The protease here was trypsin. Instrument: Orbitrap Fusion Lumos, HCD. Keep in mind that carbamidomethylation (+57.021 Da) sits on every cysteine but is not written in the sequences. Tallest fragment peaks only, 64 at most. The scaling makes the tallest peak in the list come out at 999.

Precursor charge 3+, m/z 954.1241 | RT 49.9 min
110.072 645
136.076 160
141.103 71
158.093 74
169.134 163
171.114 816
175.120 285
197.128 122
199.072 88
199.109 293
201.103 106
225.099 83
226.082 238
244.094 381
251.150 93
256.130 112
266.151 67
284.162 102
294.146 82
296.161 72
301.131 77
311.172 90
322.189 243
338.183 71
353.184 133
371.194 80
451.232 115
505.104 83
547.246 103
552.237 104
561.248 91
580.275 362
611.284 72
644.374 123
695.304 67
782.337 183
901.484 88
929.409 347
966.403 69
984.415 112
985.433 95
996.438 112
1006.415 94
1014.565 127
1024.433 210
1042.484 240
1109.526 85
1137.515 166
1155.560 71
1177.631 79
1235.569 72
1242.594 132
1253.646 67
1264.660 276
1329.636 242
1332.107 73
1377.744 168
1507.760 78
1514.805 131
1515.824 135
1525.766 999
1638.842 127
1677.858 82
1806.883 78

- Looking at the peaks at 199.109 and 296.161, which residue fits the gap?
  gap=97.052; residue=proline (P); residue mass=97.053

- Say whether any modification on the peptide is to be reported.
  No modification to report.

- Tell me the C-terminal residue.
  Arginine, symbol R.

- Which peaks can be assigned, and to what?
  y1 +R = 175.120, y2 +F = 322.189, y3 +E = 451.232, y4 +E = 580.275, y5 +D = 695.304, y6 +S = 782.337, y7 +F = 929.409, y8 +L = 1042.484, y9 +L = 1155.560, y10 +S = 1242.594, y11 +S = 1329.636, y13 +PV = 1525.766, y14 +L = 1638.842, b2 +TP = 199.109, b3 +P = 296.161, y1-NH3 = 158.093, y13-H2O = 1507.760, a2 = 171.114, internal PV-CO = 169.134, internal PV = 197.128, internal SH = 225.099, internal HL = 251.150, internal PAS = 256.130, internal PPA = 266.151, internal PVS = 284.162, internal SHL = 338.183, internal PPAS = 353.184, internal PVSS = 371.194, imm. H = 110.072, imm. Y = 136.076

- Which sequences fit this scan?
  TPPASYSMYSHLPVSSLLFSDEEFR [99%]